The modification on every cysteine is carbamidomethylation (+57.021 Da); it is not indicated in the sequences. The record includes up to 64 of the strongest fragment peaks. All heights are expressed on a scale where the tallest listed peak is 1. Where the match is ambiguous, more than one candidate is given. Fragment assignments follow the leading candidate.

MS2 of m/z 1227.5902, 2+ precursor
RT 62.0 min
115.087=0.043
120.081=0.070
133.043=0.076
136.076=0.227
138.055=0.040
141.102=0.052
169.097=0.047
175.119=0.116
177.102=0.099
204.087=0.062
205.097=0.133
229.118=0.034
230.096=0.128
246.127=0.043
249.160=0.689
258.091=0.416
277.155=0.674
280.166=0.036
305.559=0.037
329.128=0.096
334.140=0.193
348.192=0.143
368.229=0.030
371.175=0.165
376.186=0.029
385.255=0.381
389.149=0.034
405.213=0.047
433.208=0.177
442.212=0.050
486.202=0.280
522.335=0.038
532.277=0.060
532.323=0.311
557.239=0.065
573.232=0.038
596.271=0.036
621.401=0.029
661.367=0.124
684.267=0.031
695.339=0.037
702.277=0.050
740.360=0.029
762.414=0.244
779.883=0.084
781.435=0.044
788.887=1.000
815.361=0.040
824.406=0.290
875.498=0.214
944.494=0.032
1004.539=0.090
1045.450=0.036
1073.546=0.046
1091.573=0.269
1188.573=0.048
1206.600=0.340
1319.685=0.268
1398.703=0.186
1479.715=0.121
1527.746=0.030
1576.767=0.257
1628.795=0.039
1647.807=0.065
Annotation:
ion	m/z
imm F	120.081
imm C(cam)	133.043
imm Y	136.076
a2	177.102
b2	205.097
b3	334.140
a4	405.213
b4	433.208
y4	522.335
b5	532.277
y5	621.401
b6	695.339
y6	781.435
y7	944.494
y8	1073.546
y9	1188.573
y11	1398.703
y12	1527.746
y13	1628.795
Proposed peptides:
- GFEVVYMTEPIDEYCVQQLK[Label:13C(6)] (very strong)
Mods: a heavy SILAC label on K20; Chemical formula: C104[13C]6H166N24O35S2; Theoretical neutral mass: 2453.1590 Da; Mass error: +2.8 ppm; Explained intensity: 17%; Bonds covered: 14 of 19; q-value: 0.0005; From protein: Heat shock protein HSP 90-beta (Hsp90ab1, P11499); Residues: 507-526; Taxon: Mus musculus; Observed mass: 2453.166 Da; Residues the ladder does not order: G1-F2, P10-I11, Q17-K20

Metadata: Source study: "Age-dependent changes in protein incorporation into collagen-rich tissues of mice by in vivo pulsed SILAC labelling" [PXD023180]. Sample from Mus musculus. Sample details: treatment: pulsed SILAC heavy lysine diet. The proteins underwent trypsin digestion. The experiment used HCD for fragmentation.